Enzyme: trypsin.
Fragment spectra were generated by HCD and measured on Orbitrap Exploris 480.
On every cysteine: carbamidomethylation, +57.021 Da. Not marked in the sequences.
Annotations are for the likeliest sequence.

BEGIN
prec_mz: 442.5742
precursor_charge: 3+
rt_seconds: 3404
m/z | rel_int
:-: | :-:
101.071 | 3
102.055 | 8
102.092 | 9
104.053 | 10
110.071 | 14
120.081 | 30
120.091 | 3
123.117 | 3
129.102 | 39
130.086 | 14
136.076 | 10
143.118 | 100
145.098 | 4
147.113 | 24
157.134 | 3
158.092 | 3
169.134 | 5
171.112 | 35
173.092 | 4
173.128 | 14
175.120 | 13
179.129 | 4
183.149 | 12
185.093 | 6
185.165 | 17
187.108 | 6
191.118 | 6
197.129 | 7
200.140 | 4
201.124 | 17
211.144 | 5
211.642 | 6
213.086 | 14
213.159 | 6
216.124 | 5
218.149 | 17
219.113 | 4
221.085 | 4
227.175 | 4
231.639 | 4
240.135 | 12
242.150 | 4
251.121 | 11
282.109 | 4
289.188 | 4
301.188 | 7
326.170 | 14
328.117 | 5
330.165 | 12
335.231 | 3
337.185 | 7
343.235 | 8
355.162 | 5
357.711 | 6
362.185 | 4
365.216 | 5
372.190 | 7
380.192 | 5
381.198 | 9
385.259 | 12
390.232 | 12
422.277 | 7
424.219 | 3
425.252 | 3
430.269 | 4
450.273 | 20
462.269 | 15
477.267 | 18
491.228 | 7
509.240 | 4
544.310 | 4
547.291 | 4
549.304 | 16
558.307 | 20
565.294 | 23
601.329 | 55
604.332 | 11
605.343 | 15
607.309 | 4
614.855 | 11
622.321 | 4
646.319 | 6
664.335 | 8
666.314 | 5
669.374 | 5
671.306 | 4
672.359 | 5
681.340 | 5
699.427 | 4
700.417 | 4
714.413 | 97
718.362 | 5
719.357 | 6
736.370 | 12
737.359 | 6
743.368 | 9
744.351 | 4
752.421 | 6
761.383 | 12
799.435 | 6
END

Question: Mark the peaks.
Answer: 102.055 a1, 110.071 imm. H, 129.102 y1-H2O, 130.086 y1-NH3, 145.098 y3 2+, 147.113 y1, 187.108 y4-NH3 2+, 200.140 y2-H2O, 201.124 y2-NH3, 218.149 y2, 289.188 y3, 362.185 b3-H2O, 380.192 b3, 390.232 y4, 477.267 y5, 491.228 b4-H2O, 509.240 b4, 622.321 b5, 718.362 b6-H2O, 736.370 b6

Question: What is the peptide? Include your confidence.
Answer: ELHELNLSTAAK
Probability: 99%
Another precursor seems to contribute: GILGNSPVK, 2+, precursor 442.76. Ions: 171.112 b2, 343.235 y3, 430.269 y4, 544.310 y5, 601.329 y6, 714.413 y7